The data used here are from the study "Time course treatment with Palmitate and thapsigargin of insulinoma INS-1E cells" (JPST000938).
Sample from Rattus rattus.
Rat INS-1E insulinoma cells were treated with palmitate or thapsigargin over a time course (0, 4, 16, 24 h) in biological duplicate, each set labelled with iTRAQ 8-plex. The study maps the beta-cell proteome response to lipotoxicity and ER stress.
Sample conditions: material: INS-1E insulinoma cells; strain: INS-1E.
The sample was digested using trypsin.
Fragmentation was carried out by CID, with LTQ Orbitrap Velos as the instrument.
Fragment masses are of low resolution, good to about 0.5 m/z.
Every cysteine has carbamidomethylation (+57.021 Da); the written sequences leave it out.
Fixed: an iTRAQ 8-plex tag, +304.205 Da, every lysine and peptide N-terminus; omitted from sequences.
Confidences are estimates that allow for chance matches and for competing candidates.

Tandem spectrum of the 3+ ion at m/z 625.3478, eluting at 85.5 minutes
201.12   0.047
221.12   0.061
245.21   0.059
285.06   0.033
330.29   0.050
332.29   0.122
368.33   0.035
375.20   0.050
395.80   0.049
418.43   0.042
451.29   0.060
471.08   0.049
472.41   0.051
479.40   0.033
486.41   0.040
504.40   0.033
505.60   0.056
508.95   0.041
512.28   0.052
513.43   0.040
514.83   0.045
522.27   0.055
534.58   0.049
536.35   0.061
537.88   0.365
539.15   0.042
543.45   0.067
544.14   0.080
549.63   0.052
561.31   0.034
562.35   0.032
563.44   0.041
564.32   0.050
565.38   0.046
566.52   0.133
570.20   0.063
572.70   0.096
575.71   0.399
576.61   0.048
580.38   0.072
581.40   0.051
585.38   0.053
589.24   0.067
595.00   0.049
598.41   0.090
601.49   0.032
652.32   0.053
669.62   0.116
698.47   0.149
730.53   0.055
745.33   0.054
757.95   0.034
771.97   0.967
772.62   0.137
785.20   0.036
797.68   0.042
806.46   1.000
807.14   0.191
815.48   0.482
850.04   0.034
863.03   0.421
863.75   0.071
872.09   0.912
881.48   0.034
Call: LIQAIDHNEGFSLI
Certainty: 0.99
Close rivals: none close
Formula: C78[13C]7H136N21[15N]O25; Calculated monoisotopic mass: 1873.0252 Da; Cleavages seen: 7 of 13; Source protein: Probable E3 ubiquitin-protein ligase HERC4 (Herc4, Q5PQN1); Order not fixed by the main ion series: I2-A4, I5-E9
Annotation:
- 245.21: y2
- 332.29: y3
- 418.43: b1
- 479.40: y4
- 536.35: y5
- 572.70: y10^2
- 669.62: b9^2
- 698.47: b10^2
- 730.53: b4
- 771.97: b11^2
- 806.46: b12-18^2
- 815.48: b12^2
- 863.03: b13-18^2
- 872.09: b13^2